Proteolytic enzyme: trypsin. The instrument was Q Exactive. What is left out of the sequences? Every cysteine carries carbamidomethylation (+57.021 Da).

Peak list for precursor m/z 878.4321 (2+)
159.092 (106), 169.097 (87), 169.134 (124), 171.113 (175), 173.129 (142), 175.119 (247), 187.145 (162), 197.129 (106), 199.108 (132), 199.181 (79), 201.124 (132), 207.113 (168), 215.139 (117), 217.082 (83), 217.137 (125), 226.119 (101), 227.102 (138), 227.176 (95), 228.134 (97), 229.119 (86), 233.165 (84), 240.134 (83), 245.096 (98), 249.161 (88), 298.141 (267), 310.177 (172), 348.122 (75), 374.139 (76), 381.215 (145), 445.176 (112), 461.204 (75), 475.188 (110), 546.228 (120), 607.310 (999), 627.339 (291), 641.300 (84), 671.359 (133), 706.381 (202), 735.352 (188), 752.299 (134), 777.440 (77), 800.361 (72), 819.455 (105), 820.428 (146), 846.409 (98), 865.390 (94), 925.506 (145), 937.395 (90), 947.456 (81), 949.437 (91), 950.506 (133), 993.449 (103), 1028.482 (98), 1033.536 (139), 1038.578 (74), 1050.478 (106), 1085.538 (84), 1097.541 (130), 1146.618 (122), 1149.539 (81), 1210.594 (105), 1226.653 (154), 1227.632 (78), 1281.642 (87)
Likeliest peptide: TPM(ox)EALM(ox)IMVPEAYK (probable, 95%)
Chemical formula: C77H126N16O24S3
Calculated mass: 1754.8293 Da
Precursor error: +11.6 ppm
Matched intensity: 40%
Bond coverage: 9 of 14
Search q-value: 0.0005
Order not fixed by the main ion series: T1-P2, M3-E4, I8-M9, P11-E12, Y14-K15
Assigned peaks: 171.113 is a2; 199.108 is b2; 298.141 is int PEA; 310.177 is y2; 348.122 is int M(ox)EA; 374.139 is int PM(ox)E; 381.215 is y3; 445.176 is int PM(ox)EA; 461.204 is int PEAY; 475.188 is b4; 546.228 is b5; 607.310 is y5; 641.300 is b6-18; 706.381 is y6; 950.506 is y8; 1033.536 is y9-64; 1050.478 is b9; 1085.538 is b10-64; 1097.541 is y9; 1149.539 is b10